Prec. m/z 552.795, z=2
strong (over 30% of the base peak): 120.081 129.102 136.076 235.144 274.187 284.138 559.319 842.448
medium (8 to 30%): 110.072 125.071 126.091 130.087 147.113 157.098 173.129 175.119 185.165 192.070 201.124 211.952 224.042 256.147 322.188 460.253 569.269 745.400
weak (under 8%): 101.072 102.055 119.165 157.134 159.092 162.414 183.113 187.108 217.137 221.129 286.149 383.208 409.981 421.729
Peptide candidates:
#1 VYPWVADVR - 0.99
Modifications: none | Formula: C53H77N13O13 | Share of listed intensity explained: 56% | Cleavages seen: 6 of 8 | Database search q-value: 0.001 | Precursor neutral mass: 1103.575 Da
Peaks accounted for:
imm Y 136.076
imm W 159.092
y1 175.119
a2 235.144
internal-PW-CO 256.147
y2 274.187
internal-PW 284.138
internal-PWV 383.208
y7++ 421.729
y4 460.253
y5 559.319
internal-PWVAD 569.269
y6 745.400
y7 842.448

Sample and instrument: Taxon: Bacillus subtilis subsp. subtilis str. 168. Conditions of this sample: strain: 168. The proteins were cleaved with trypsin. The data come from Q Exactive.